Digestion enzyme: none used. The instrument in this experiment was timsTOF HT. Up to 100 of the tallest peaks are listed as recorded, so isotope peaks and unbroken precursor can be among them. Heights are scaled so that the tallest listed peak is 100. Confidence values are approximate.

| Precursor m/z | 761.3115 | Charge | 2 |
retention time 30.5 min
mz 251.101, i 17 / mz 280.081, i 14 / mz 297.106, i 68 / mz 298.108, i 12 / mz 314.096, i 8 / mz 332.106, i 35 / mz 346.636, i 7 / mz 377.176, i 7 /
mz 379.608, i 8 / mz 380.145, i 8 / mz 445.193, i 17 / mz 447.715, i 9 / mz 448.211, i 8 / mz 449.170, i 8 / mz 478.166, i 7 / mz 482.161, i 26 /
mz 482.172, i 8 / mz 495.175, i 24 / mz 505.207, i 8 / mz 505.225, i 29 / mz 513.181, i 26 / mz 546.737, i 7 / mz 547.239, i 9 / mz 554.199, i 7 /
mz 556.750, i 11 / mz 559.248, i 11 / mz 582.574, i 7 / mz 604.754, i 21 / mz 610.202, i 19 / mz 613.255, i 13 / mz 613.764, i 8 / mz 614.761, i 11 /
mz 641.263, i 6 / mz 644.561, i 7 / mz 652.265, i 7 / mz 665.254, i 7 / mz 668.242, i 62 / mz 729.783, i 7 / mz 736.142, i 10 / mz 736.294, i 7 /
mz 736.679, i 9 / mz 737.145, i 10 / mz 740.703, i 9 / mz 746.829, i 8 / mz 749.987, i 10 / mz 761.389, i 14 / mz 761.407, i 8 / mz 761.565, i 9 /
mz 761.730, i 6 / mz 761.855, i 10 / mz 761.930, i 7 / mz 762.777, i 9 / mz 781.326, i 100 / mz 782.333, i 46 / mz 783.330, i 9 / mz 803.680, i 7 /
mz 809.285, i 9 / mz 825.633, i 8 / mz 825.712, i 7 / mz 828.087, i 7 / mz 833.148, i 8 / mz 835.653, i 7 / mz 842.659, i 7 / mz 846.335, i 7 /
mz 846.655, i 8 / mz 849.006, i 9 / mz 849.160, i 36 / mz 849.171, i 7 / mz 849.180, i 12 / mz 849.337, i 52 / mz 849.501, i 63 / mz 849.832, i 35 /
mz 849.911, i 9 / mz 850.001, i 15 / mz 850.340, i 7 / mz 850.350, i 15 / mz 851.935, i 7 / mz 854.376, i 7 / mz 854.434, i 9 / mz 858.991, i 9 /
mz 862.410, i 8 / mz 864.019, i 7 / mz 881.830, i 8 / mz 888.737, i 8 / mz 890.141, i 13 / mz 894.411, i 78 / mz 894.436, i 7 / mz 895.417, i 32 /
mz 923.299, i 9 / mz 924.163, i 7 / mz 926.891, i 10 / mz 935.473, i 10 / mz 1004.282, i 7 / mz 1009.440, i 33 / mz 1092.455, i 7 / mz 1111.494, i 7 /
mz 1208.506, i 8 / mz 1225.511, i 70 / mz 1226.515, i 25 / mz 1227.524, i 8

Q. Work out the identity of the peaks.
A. 297.11 -> y2, 298.11 -> y2 13C, 314.10 -> int DTD-H2O, 332.11 -> int DTD, 380.15 -> int TDY, 445.19 -> int IDTD, 447.72 -> b7 2+, 482.16 -> b4, 495.18 -> y4-H2O, 505.23 -> b8 2+, 513.18 -> y4, 546.74 -> b9-H2O 2+, 547.24 -> b9-NH3 2+, 554.20 -> int DDHW, 604.75 -> b10-NH3 2+, 610.20 -> y5-H2O, 613.26 -> b10 2+, 668.24 -> b5, 781.33 -> b6, 782.33 -> b6 13C, 783.33 -> b6 13C2, 854.38 -> y7, 894.41 -> b7, 895.42 -> b7 13C, 1009.44 -> b8, 1092.46 -> b9-H2O, 1208.51 -> b10-NH3, 1225.51 -> b10, 1226.52 -> b10 13C, 1227.52 -> b10 13C2

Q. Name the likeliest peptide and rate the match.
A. NDDHWIIDTDYD (99%)